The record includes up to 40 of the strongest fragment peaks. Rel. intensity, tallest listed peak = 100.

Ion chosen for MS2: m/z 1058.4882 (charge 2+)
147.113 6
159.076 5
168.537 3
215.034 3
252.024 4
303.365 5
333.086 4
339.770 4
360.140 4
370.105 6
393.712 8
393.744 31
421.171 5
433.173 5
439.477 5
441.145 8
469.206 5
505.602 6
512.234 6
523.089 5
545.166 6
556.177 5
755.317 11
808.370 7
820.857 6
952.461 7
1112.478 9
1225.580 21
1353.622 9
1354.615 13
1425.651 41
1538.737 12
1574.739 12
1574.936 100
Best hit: SAFDSAIAELDQLQDDSYK [0.90]
Modifications: none; Mass error: -1.2 ppm; Matched intensity: 15%; Bond coverage: 6 of 18
Identified fragments: y1 at 147.113, b2 at 159.076, b4 at 421.171, y4 at 512.234, y6 at 755.317, y11 at 1353.622, y11 isotope at 1354.615

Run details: The material is from Schistosoma mansoni. The sample: material: esophageal fragment of adult worm; time: adult, 45 days after mouse infection. Enzyme used for proteolysis: trypsin. Acquisition was done on Q Exactive HF.